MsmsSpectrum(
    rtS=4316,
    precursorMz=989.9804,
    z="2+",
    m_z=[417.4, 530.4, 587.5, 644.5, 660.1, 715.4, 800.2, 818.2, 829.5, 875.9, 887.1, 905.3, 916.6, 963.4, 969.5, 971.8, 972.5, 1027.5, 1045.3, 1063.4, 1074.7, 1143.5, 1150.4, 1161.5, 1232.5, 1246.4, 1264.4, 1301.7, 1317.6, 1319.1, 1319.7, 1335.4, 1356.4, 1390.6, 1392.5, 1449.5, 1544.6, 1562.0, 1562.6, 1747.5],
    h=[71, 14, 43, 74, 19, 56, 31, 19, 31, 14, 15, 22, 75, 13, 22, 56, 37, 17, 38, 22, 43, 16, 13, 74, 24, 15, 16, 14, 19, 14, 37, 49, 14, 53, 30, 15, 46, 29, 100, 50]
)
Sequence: DISSSVASASSASNAGGIGQGR (0.99)
Modified residues: none; Chemical formula: C77H131N27O34; Monoisotopic mass: 1977.9352 Da; Precursor error: +5.6 ppm; Bonds covered: 14 of 21; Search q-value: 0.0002; Taxon: Trichonephila clavipes; Order not fixed by the main ion series: D1-I2, S3-V6, S11-A12, G19-Q20, G21-R22
Matched peaks: 417.4 (y4); 530.4 (y5); 587.5 (y6); 644.5 (y7); 660.1 (b7 or y15^2); 715.4 (y8); 800.2 (b9-H2O); 818.2 (b9); 829.5 (y9); 875.9 (y20^2); 887.1 (b10-H2O); 905.3 (b10); 916.6 (y10); 969.5 (y11-H2O); 1063.4 (b12); 1074.7 (y12); 1143.5 (y13-H2O); 1150.4 (b13); 1161.5 (y13); 1232.5 (y14); 1246.4 (b14-H2O); 1264.4 (b14); 1301.7 (y15-H2O); 1317.6 (b15-H2O); 1319.7 (y15); 1335.4 (b15); 1390.6 (y16); 1392.5 (b16); 1449.5 (b17); 1544.6 (b18-H2O); 1562.6 (b18); 1747.5 (b20)

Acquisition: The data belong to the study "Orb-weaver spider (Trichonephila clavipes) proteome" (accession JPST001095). The sample material stems from Trichonephila clavipes. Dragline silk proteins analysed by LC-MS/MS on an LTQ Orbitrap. Enzyme used for proteolysis: trypsin. Source instrument: LTQ Orbitrap. Fragment masses are of low resolution, good to about 0.5 m/z.